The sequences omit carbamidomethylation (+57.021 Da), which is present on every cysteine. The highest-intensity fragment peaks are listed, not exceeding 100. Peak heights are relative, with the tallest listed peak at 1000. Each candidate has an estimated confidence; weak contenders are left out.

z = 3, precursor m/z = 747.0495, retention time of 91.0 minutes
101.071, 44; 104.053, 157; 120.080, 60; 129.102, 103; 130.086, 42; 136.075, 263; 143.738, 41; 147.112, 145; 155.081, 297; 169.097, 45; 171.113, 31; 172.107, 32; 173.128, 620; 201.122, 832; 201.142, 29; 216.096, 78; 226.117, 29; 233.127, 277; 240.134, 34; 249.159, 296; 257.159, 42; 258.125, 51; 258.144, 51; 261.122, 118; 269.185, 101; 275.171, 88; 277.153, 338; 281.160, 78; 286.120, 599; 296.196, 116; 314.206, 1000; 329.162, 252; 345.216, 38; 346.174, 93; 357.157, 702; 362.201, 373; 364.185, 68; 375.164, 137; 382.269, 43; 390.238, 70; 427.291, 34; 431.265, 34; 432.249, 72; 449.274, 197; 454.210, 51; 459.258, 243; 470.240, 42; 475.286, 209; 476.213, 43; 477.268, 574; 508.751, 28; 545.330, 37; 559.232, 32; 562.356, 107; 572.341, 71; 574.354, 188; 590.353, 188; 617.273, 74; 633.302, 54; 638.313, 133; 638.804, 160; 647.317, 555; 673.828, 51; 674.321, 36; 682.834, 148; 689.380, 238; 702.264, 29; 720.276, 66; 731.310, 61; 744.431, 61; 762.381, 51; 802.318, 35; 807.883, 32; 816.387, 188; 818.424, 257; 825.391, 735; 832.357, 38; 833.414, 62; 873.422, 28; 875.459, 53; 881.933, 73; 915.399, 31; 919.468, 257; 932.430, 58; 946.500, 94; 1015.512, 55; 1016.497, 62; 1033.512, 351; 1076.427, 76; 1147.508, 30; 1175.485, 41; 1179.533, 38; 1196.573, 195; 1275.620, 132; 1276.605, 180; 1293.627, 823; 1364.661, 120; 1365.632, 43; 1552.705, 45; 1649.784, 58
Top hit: SLLYIPGMAPYNTEDVLSQK
ID confidence: confident
Mods: none
Explained intensity: 87%
Assigned peaks: imm(Q) at 101.07, imm(M) at 104.05, y1-H2O at 129.10, y1-NH3 at 130.09, imm(Y) at 136.08, y1 at 147.11, internal PG at 155.08, internal AP at 169.10, a2 at 173.13, b2 at 201.12, internal NT at 216.10, internal PY-CO at 233.13, internal LY-CO at 249.16, y2-H2O at 257.16, y2-NH3 at 258.14, internal PY at 261.12, y2 at 275.17, internal LY at 277.15, internal PGM at 286.12, b3-H2O at 296.20, b3 at 314.21, internal PGMA at 357.16, y3 at 362.20, internal PYN at 375.16, internal LLY at 390.24, a4 at 449.27, internal PGMAP at 454.21, b4-H2O at 459.26, y4 at 475.29, internal PYNT at 476.21, b4 at 477.27, y9-NH3^2+ at 508.75, a5 at 562.36, b5-H2O at 572.34, y5 at 574.35, b5 at 590.35, internal PGMAPY at 617.27, y11-H2O^2+ at 638.31, y11-NH3^2+ at 638.80, y11^2+ at 647.32, y12-H2O^2+ at 673.83, y12-NH3^2+ at 674.32, y12^2+ at 682.83, y6 at 689.38, internal PYNTED at 720.28, b7 at 744.43, y15-H2O^2+ at 816.39, y7 at 818.42, y15^2+ at 825.39, y16-NH3^2+ at 873.42, b8 at 875.46, y16^2+ at 881.93, y8 at 919.47, b9 at 946.50, y9 at 1033.51, y10 at 1196.57, y11-H2O at 1275.62, y11-NH3 at 1276.61, y11 at 1293.63, y12 at 1364.66, y15 at 1649.78

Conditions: The sample is from Marchantia polymorpha. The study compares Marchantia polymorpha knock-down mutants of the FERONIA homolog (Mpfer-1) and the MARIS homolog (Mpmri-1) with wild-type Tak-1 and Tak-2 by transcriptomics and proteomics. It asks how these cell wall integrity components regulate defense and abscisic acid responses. Experimental condition: run type: fraction series; material: thallus with rhizoids; pooled conditions: Tak-1, Tak-2, Mpfer-1, Mpmri-1; extract: strong cation exchange fractionation; fraction: SCX fraction 5. For digestion, trypsin was used. Note that the data were acquired on Q Exactive Plus with HCD fragmentation.